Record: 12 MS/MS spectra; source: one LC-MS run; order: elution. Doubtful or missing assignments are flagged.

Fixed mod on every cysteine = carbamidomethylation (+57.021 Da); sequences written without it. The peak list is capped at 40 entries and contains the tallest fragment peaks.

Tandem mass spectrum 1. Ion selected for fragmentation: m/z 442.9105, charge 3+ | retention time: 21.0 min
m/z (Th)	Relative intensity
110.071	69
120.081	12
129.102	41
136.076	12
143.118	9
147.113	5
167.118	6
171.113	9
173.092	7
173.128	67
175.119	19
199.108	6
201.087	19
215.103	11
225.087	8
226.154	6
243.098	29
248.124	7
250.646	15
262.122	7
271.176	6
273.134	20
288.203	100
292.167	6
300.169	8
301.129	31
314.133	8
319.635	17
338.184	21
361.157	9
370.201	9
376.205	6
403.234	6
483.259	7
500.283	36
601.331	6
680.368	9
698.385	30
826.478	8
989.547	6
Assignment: SLHYKPTPDLR
Confidence: 99%
Calculated monoisotopic mass: 1325.7092 Da | Precursor error: +0.4 ppm | Bonds covered: 9 of 10 | Peptide ends: one end was not made by the enzyme
Fragment ions: y2+ (288.203); imm(H) (110.071); a2+ (173.128); y4+ (500.283); HY internal (301.129); y6+ (698.385); b3+ (338.184); HY-CO internal (273.134); y1+ (175.119); y4++ (250.646); imm(Y) (136.076); y6-H2O+ (680.368); PT-CO internal (171.113); y7+ (826.478); TPD internal (314.133); y4-NH3+ (483.259); y9+++ (376.205); y5+ (601.331); PT internal (199.108); y5-H2O++ (292.167); y2-NH3+ (271.176); y8+ (989.547); y3+ (403.234); KP internal (226.154)

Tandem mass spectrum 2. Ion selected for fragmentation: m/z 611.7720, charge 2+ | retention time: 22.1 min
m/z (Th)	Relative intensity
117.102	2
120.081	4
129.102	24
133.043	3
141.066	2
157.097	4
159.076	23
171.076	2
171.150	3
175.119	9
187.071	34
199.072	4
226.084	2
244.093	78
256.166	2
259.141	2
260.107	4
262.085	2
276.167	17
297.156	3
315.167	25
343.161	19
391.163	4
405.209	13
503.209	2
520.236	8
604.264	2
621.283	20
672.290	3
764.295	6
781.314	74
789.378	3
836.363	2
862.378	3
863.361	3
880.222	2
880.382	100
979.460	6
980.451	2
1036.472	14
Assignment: DAGVVCTN(deam)ETR
Confidence: 99%
Calculated monoisotopic mass: 1221.5296 Da | Precursor error: -0.1 ppm | Bonds covered: 9 of 10
Fragment ions: y7+ (880.382); b3+ (244.093); y6+ (781.314); b2+ (187.071); a4+ (315.167); GV-CO internal (129.102); a2+ (159.076); y5+ (621.283); b4+ (343.161); y2+ (276.167); y9+ (1036.472); y3+ (405.209); y1+ (175.119); y4+ (520.236); y6-NH3+ (764.295); y8+ (979.460); GV internal (157.097); VC internal (260.107); y6++ (391.163); imm(C(cam)) (133.043); y7-H2O+ (862.378); y7-NH3+ (863.361); b3-H2O+ (226.084); CT internal (262.085); y4-NH3+ (503.209); GVV internal (256.166); y2-NH3+ (259.141)

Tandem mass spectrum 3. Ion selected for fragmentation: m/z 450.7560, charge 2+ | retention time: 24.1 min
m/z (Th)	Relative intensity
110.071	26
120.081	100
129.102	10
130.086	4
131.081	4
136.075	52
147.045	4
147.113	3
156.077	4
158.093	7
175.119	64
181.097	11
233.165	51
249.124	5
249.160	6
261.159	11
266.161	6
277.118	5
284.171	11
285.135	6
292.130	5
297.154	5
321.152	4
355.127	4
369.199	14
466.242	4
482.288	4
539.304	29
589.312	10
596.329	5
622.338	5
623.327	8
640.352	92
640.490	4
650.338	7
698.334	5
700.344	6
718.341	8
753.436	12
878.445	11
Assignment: FLTGLGHR
Confidence: 99%
Calculated monoisotopic mass: 899.4977 Da | Precursor error: -0.3 ppm | Bonds covered: 6 of 7 | Peptide ends: one end was not made by the enzyme
Fragment ions: imm(F) (120.081); y6+ (640.352); y1+ (175.119); a2+ (233.165); y5+ (539.304); imm(H) (110.071); y3+ (369.199); y7+ (753.436); b2+ (261.159); y6-NH3+ (623.327); y1-NH3+ (158.093); y6-H2O+ (622.338); y4+ (482.288)

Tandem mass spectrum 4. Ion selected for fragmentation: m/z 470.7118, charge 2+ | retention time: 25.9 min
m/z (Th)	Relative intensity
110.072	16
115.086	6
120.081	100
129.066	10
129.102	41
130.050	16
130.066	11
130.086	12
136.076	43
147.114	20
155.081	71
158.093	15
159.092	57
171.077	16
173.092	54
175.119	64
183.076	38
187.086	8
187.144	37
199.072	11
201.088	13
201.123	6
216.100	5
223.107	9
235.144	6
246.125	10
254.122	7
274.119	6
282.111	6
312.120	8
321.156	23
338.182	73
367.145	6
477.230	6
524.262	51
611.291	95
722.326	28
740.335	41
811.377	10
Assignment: EAESWYR
Confidence: 99%
Calculated monoisotopic mass: 939.4086 Da | Precursor error: +0.4 ppm | Bonds covered: 6 of 6 | Peptide ends: one end was not made by the enzyme
Fragment ions: y4+ (611.291); y2+ (338.182); y1+ (175.119); imm(W) (159.092); a2+ (173.092); y3+ (524.262); imm(Y) (136.076); y5+ (740.335); b2-H2O+ (183.076); y5-H2O+ (722.326); y2-NH3+ (321.156); y1-NH3+ (158.093); b2+ (201.088); SW-CO internal (246.125); y6+ (811.377); b3-H2O+ (312.120); SW internal (274.119)

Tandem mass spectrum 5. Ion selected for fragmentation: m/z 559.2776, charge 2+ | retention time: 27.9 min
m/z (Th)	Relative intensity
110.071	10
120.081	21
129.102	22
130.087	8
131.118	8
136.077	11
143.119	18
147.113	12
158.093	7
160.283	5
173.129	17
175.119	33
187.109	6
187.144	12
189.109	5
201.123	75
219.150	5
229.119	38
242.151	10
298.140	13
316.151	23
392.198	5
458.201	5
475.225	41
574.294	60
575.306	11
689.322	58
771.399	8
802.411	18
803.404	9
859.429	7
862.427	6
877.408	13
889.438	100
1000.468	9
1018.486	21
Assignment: VESLDVGQDR
Confidence: 99%
Calculated monoisotopic mass: 1116.5411 Da | Precursor error: -0.4 ppm | Bonds covered: 7 of 9 | Peptide ends: one end was not made by the enzyme
Fragment ions: y8+ (889.438); a2+ (201.123); y5+ (574.294); y6+ (689.322); y4+ (475.225); b2+ (229.119); y1+ (175.119); b3+ (316.151); y9+ (1018.486); y7+ (802.411); b3-H2O+ (298.140); y9-H2O+ (1000.468); y1-NH3+ (158.093); y4-NH3+ (458.201)

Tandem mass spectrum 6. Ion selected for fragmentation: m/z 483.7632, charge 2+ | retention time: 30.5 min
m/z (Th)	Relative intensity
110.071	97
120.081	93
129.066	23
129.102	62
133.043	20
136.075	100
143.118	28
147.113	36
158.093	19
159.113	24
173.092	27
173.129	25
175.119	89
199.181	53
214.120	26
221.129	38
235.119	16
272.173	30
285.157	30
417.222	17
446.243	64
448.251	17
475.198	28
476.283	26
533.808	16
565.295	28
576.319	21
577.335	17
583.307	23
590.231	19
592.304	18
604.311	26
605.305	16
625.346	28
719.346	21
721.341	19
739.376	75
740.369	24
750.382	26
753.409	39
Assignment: (carb)-GIAVHPMAK
Confidence: 80%
Fragment ions: imm(H) (110.071); y4+ (446.243); y1-H2O+ (129.102); y7+ (753.409); y1+ (147.113); b3+ (285.157); b2+ (214.120); y5+ (583.307)

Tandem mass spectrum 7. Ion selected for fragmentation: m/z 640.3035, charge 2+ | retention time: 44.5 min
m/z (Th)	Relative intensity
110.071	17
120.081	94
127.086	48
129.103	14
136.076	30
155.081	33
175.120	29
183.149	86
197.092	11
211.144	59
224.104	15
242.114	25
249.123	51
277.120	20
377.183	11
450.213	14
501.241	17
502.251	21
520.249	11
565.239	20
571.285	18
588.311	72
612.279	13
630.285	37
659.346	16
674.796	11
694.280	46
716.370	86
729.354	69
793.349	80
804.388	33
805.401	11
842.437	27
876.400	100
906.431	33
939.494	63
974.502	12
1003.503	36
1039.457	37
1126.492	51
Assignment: FEPLVEDM(ox)QR
Confidence: 99%
Calculated monoisotopic mass: 1278.5914 Da | Precursor error: +0.8 ppm | Bonds covered: 7 of 9 | Peptide ends: one end was not made by the enzyme
Fragment ions: imm(F) (120.081); y6+ (793.349); y6-CH4SO+ (729.354); y8-CH4SO+ (939.494); a2+ (249.123); y5+ (694.280); y5-CH4SO+ (630.285); y8+ (1003.503); y7+ (906.431); y1+ (175.120); y7-CH4SO+ (842.437); y8++ (502.251); b2+ (277.120); y4+ (565.239); y4-CH4SO+ (501.241); y3+ (450.213)

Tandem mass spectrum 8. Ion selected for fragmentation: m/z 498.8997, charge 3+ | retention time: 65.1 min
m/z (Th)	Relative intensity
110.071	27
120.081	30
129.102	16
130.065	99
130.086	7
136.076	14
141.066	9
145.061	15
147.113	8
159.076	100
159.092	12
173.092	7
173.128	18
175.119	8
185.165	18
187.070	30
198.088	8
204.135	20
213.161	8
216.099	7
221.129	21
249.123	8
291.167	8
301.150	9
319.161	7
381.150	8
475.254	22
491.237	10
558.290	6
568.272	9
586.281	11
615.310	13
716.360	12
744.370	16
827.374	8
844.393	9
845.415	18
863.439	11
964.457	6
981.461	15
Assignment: DASGATFTWT(-h2o)PSSGK
Confidence: 85%
Calculated monoisotopic mass: 1493.6787 Da | Precursor error: -0.9 ppm | Bonds covered: 8 of 14
Fragment ions: a2+ (159.076); b2+ (187.070); imm(F) (120.081); y5+ (475.254); TF-CO internal (221.129); y2+ (204.135); y8+ (845.415); y1-H2O+ (129.102); y7+ (744.370); SG internal (145.061); imm(W) (159.092); ASG-H2O internal (198.088); y1+ (147.113); y3+ (291.167); TF internal (249.123); ASG internal (216.099); AT internal (173.092); y1-NH3+ (130.086); y6+ (558.290)

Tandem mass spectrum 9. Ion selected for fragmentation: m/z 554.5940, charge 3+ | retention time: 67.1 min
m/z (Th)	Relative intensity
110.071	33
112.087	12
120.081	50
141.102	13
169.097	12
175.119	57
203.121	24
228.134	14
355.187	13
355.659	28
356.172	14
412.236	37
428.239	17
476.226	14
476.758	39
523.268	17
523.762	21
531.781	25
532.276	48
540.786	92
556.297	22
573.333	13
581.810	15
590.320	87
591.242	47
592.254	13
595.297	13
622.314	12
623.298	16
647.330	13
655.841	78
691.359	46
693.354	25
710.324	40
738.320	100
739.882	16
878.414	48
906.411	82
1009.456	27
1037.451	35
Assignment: DGFRDFPAMVQELH
Confidence: 60%
Fragment ions: b6+ (738.320); b8+ (906.411); imm(F) (120.081); a8+ (878.414); a6+ (710.324); b9+ (1037.451); imm(H) (110.071); a9+ (1009.456); b4+ (476.226); imm(R-NH3) (112.087)

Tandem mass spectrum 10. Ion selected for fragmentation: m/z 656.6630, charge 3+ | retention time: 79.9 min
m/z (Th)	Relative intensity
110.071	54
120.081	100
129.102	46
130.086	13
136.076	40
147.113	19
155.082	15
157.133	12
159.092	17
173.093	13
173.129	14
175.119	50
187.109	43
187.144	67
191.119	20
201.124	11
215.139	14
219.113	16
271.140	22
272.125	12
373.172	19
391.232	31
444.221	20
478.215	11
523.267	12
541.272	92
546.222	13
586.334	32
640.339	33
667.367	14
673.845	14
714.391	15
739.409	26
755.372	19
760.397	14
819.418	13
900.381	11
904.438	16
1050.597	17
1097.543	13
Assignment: DVGTPETM(ox)APTIVVPPGN(deam)R
Confidence: 80%
Other contenders: DVGTP(ox)ETMAPTIVVPPGN(deam)R, probability 5%
The peaks do not settle the modification site.
Fragment ions (top candidate): y5+ (541.272); y1+ (175.119); a2+ (187.109); y6+ (640.339); y7+ (739.409); y5++ (271.140); y4+ (444.221); b4+ (373.172); y10+ (1050.597); PETM(ox)A internal (546.222); b3+ (272.125); b9-H2O+ (900.381)

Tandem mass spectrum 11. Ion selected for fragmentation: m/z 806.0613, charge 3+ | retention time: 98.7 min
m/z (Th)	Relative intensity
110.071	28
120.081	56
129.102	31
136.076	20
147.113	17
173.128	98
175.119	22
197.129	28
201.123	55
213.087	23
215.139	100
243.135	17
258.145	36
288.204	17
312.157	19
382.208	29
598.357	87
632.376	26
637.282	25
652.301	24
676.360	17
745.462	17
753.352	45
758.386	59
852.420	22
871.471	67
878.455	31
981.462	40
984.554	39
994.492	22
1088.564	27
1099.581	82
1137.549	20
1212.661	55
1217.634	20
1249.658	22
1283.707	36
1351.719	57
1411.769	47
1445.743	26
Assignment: QGPVN(deam)LLSDPEQGVEVTGQYER
Confidence: 45%
Other contenders: QGPVNLLSDPEQGVEVTGQYER as its M+1 isotope, probability 20%; QGPVNLLSDPEQ(deam)GVEVTGQYER, probability 15%
Fragment ions (top candidate): y6+ (753.352); y8+ (981.462); b4+ (382.208); y5+ (652.301); y1+ (175.119); y7+ (852.420); y10+ (1137.549); imm(Y) (136.076)

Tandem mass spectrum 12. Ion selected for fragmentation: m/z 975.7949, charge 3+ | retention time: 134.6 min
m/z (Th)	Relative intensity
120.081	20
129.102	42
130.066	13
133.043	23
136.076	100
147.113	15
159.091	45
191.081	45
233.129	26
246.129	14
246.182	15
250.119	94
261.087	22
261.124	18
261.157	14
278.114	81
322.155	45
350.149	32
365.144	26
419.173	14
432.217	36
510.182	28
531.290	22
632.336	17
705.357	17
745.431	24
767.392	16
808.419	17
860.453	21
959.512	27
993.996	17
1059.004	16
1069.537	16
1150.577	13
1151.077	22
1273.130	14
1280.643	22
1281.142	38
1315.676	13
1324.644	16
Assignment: YWCLWEGAQNGRCPLLVDSEGWVK as its M+2 isotope
Confidence: 80%
Other contenders: YWCLWEGAQN(deam)GRCPLLVDSEGWVK as its M+1 isotope, probability 10%
The 1 Da shift has two readings: isotope or deamidation.
Fragment ions (top candidate): imm(Y) (136.076); imm(W) (159.091); a2+ (322.155); y1-H2O+ (129.102); b2+ (350.149); b3+ (510.182); imm(C(cam)) (133.043); y6+ (705.357); y14++ (808.419); y1+ (147.113); y2+ (246.182)

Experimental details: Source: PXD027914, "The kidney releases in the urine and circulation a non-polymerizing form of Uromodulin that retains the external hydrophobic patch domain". In terms of species, the sample is from Homo sapiens. Sample conditions: material: urine; method: Orbitrap Exploris 480, FAIMS 3 compensation voltages, 180 min gradient. The proteins had been digested by trypsin. How were the ions fragmented? By HCD.